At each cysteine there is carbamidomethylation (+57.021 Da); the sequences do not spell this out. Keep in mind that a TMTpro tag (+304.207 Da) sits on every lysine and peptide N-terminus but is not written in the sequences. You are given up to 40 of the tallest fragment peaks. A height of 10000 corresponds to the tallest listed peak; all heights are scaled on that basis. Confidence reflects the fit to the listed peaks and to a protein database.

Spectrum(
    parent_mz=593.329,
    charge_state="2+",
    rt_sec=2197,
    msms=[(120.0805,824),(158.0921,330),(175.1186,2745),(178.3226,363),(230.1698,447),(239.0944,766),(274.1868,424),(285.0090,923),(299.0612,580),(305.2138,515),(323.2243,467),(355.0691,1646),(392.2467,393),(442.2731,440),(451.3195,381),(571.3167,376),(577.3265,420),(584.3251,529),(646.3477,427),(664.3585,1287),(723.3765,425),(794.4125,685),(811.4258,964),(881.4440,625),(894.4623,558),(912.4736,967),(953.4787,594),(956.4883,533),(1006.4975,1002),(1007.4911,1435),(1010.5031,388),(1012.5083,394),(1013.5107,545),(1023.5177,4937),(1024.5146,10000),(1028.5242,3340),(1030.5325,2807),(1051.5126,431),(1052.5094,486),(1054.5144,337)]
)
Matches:
1. SQGSVTFR [98%]
Modified residues: only the fixed ones
Chemical formula: C45[13C]7H85N13[15N]2O16
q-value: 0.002
Precursor neutral mass: 1184.643 Da
Order not fixed by the main ion series: Q2-G3, V5-F7
Annotation: 120.08: imm(F), 158.09: y1-NH3+, 175.12: y1+, 305.21: cleaved tag, 392.25: b1+, 577.33: b3+, 584.33: prec-H2O++, 646.35: b4-H2O+, 664.36: b4+, 794.41: y7+

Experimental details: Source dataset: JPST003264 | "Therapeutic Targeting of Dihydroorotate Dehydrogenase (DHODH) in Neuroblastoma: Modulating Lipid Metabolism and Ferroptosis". Origin (species): Homo sapiens. The sample: strain: SK-N-BE(2)C; material: cells; medium: DMEM with 10% fetal bovine serum; mixed conditions: Regorafenib vs DMSO vehicle, DHODH shRNA knockdown vs LacZ control; fraction: fraction 7. Peptides were produced with trypsin as the protease. Instrument and fragmentation method: Orbitrap Fusion Lumos, HCD.